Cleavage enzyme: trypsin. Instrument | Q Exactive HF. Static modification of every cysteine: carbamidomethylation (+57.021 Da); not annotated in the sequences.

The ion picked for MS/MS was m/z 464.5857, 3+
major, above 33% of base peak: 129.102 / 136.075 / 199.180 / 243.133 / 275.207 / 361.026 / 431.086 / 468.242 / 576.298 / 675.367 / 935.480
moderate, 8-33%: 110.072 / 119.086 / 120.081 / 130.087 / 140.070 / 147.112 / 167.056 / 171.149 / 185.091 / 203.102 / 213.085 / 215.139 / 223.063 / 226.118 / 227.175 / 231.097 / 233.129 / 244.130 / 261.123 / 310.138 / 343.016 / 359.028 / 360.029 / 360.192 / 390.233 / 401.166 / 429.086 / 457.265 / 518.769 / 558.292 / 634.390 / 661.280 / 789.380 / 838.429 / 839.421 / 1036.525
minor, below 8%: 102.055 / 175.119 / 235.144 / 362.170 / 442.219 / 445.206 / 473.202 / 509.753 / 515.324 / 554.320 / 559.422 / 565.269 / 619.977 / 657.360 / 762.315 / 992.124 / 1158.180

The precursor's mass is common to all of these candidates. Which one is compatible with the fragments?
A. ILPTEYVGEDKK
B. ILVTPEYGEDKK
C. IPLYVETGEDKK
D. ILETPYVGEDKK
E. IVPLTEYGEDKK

Option: D; peptide: ILETPYVGEDKK. Per candidate, the matched b and y ions number 8 for A, 5 for B, 4 for C, 13 for D and 4 for E.

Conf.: high
Fragment assignments: 102.06 is imm. E, 129.10 is y1-H2O, 130.09 is y1-NH3, 136.08 is imm. Y, 147.11 is y1, 199.18 is a2, 203.10 is int(ET-CO), 213.09 is int(ET-H2O), 215.14 is int(LE-CO), 227.18 is b2, 231.10 is int(ET), 233.13 is int(PY-CO), 243.13 is int(LE), 244.13 is int(DK), 261.12 is int(PY), 275.21 is y2, 360.19 is int(PYV), 362.17 is int(TPY), 390.23 is y3, 401.17 is int(VGED), 457.27 is b4, 468.24 is y8(2+), 518.77 is y9(2+), 554.32 is b5, 558.29 is y5-H2O, 576.30 is y5, 657.36 is y6-H2O, 661.28 is int(PYVGED), 675.37 is y6, 838.43 is y7, 935.48 is y8, 1036.53 is y9